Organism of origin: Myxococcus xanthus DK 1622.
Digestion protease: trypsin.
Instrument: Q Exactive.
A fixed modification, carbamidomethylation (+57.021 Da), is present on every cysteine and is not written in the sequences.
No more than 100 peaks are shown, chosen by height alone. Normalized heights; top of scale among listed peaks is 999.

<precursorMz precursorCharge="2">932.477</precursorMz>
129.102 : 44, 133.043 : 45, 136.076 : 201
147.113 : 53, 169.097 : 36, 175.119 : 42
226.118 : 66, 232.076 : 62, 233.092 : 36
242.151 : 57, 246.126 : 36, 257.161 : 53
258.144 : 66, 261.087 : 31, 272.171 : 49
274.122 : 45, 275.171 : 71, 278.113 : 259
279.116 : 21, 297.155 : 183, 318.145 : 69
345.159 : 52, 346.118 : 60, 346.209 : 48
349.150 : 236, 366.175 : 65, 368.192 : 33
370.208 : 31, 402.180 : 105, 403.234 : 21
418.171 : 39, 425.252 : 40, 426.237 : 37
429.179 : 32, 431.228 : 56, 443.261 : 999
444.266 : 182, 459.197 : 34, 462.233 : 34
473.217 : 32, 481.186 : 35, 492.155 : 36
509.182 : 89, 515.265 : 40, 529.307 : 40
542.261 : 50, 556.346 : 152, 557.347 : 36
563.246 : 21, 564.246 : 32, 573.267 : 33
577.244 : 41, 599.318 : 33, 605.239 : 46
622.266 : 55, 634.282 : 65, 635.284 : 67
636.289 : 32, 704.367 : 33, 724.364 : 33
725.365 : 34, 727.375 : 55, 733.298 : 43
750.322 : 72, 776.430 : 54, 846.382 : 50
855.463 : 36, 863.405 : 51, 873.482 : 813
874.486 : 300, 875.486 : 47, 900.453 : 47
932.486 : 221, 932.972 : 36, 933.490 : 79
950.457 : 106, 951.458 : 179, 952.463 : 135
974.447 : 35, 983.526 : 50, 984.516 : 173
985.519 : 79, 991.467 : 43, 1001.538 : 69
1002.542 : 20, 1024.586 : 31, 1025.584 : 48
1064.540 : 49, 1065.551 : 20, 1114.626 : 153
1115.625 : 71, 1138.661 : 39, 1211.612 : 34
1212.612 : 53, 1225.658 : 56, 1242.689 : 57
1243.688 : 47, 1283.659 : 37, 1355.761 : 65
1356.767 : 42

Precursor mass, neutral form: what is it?
The value is 1862.939 Da, the product of (m/z − 1.00728) and 2.

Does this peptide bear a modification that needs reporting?
No, none.

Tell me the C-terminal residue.
K = lysine.

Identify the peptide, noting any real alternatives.
YNACLQLQPGYLPAQK - 0.99

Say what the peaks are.
y1-H2O (129.102); Imm-C(cam) (133.043); Imm-Y (136.076); y1 (147.113); internal PA (169.097); internal QP (226.118); internal AC (232.076); internal LQ (242.151); internal CL-CO (246.126); y2-H2O (257.161); y2-NH3 (258.144); b2-NH3 (261.087); internal CL (274.122); y2 (275.171); b2 (278.113); b2+i (279.116); internal PAQ (297.155); internal PGY (318.145); internal ACL (345.159); internal NAC (346.118); y3 (346.209); b3 (349.150); internal QLQ (370.208); internal CLQ (402.180); y4-H2O (425.252); y4-NH3 (426.237); internal PGYL (431.228); y4 (443.261); y4+i (444.266); internal ACLQ (473.217); a4 (481.186); b4-NH3 (492.155); b4 (509.182); internal CLQL (515.265); y5 (556.346); y5+i (557.347); internal PGYLPA (599.318); b5-NH3 (605.239); b5 (622.266); b6-NH3 (733.298); b6 (750.322); y7 (776.430); b7-NH3 (846.382); b7 (863.405); y8 (873.482); y8+i (874.486); y8+2i (875.486); b8-NH3 (974.447); y9-NH3 (984.516); y9-NH3+i (985.519); b8 (991.467); y9 (1001.538); y9+i (1002.542); y10 (1114.626); y10+i (1115.625); y11-NH3 (1225.658); y11 (1242.689); y11+i (1243.688); y12 (1355.761); y12+i (1356.767)

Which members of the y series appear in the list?
y1, y2, y3, y4, y5, y7, y8, y9, y10, y11 and y12.

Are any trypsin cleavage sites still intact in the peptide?
No, none.

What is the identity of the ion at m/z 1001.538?
At m/z 1001.538 the ion is y9, which denotes the last 9 residues (QPGYLPAQK), charge 1+.

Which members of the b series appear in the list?
b2, b3, b4, b5, b6, b7 and b8.